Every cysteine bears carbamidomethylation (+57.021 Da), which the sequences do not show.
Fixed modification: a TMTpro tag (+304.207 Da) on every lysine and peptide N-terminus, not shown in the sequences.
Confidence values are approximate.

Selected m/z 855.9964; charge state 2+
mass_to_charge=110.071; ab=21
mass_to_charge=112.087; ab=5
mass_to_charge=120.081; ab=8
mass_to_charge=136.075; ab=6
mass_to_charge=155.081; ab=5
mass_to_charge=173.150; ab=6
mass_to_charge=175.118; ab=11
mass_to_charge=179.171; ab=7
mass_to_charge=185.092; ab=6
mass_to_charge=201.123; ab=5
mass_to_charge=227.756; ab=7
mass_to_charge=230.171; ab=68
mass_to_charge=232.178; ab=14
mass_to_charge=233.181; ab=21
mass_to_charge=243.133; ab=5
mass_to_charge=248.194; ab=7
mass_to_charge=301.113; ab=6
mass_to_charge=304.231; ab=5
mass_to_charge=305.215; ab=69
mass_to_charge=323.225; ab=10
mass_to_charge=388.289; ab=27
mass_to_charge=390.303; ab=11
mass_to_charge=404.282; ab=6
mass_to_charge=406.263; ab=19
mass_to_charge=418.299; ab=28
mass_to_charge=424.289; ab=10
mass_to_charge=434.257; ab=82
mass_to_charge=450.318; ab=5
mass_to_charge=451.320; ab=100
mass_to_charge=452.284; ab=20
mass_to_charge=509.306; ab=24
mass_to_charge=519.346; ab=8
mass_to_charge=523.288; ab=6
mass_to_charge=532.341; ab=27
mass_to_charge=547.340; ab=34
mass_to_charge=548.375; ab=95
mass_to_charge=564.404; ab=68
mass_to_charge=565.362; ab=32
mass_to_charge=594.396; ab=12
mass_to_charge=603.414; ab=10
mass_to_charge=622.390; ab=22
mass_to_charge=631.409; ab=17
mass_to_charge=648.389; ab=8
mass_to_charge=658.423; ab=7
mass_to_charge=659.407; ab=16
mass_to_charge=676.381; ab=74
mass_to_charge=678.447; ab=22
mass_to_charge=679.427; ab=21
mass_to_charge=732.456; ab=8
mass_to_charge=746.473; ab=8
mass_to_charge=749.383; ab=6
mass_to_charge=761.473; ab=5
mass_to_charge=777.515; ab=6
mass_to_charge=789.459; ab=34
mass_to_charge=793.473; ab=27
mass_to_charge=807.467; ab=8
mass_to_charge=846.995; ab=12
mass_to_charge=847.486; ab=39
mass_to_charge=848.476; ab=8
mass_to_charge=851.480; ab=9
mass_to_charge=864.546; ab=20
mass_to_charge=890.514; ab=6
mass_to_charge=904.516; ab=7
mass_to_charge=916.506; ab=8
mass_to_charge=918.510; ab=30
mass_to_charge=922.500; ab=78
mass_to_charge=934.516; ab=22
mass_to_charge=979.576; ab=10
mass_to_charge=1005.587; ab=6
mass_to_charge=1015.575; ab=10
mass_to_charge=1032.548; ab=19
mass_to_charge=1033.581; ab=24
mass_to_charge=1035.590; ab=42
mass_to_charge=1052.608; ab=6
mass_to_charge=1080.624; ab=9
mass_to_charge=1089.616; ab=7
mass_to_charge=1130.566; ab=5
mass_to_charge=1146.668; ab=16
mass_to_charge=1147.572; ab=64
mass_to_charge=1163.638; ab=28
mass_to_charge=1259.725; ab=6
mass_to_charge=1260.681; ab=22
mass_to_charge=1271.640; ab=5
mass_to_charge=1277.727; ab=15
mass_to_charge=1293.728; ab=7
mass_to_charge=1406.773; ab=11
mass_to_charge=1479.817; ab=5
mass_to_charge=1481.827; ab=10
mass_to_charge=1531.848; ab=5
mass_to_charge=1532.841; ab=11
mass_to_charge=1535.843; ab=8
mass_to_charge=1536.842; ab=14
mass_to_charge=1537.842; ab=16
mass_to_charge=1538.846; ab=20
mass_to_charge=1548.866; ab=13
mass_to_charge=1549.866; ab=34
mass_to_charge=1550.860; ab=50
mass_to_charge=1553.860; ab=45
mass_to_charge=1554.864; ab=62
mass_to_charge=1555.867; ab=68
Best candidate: EIELENDLK - 99%
Modified residues: only the fixed ones; Mass error: +5.0 ppm; Matched intensity: 43%; Taxon: Homo sapiens; Neutral mass: 1709.978 Da; Stretches of unproven order: none
What each peak is:
whole tag: 305.215
a1: 406.263
b1: 434.257
y1: 451.320
y6-18^2: 509.306
a2: 519.346
b2: 547.340
y2: 564.404
a3: 648.389
b3: 676.381
y3: 679.427
a4: 761.473
b4: 789.459
y4: 793.473
precursor-18^2: 846.995
precursor-17^2: 847.486
a5: 890.514
y5-18: 904.516
b5: 918.510
y5: 922.500
b6: 1032.548
y6: 1035.590
b7-17: 1130.566
b7: 1147.572
y8-18: 1259.725
b8: 1260.681
y8: 1277.727

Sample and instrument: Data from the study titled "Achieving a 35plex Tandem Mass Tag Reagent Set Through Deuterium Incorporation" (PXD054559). The biological material was derived from Homo sapiens. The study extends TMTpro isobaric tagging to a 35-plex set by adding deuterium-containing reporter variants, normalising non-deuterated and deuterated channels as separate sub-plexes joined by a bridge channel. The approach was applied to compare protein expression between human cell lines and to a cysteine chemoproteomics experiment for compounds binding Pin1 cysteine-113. Sample details: material: cells. Proteolysis: trypsin. Peptide fragmentation: HCD.